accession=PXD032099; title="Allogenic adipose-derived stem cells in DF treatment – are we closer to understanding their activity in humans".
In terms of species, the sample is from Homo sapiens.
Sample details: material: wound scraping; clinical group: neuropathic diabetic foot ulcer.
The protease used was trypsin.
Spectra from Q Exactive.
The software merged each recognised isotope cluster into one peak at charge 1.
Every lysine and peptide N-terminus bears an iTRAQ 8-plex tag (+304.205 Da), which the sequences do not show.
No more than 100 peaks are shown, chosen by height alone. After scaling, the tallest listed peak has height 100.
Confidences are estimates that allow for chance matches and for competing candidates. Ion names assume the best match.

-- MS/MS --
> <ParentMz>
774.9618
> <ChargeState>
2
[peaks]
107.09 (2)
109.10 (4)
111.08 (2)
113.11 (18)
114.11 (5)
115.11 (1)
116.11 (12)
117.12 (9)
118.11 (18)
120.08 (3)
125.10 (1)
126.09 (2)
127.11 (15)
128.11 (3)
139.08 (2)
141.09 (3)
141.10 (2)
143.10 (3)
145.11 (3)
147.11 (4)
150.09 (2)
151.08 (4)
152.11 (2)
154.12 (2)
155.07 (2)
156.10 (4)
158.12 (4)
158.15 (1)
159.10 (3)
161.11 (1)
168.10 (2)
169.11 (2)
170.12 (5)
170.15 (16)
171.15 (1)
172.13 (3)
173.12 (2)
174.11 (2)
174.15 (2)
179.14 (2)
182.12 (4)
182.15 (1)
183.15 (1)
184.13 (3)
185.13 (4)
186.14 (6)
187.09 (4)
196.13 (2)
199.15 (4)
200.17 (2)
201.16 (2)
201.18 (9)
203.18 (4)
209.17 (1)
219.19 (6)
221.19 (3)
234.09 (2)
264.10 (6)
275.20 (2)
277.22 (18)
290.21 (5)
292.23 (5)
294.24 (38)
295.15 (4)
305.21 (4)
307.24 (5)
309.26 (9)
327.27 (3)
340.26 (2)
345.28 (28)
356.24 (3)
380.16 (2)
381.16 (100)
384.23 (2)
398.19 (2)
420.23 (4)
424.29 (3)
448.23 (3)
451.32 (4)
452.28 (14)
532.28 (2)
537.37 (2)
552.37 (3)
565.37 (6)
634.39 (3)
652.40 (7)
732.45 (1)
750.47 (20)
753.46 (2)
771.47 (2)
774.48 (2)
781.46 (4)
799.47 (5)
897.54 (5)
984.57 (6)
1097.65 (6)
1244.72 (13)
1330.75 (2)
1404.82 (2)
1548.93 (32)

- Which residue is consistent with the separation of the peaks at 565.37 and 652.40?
  The distance between the peaks is 87.03, which fits the residue mass of serine (S), 87.03.

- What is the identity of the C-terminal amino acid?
  K, lysine.

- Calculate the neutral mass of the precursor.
  The m/z less the proton mass (1.00728), all multiplied by 2, is 1547.909 Da.

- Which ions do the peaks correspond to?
  y1 (451.32), y2 (552.37), y4 (750.47), y5 (897.54), y6 (984.57), y7 (1097.65), b1 (452.28), b2 (565.37), b3 (652.40), b4 (799.47), y4-H2O (732.45), b3-H2O (634.39), b4-H2O (781.46), a1 (424.29), a2 (537.37), a4 (771.47), p (1548.93), reporter (113.11), reporter (114.11), reporter (115.11), reporter (116.11), reporter (117.12), reporter (118.11)

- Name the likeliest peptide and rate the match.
  FLSFPTTK (prob. 99%)

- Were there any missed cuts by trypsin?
  None present.

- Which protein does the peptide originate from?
  Hemoglobin subunit alpha (HBA1, P69905), residues 34 to 41; number of other genes with the same peptide: 1.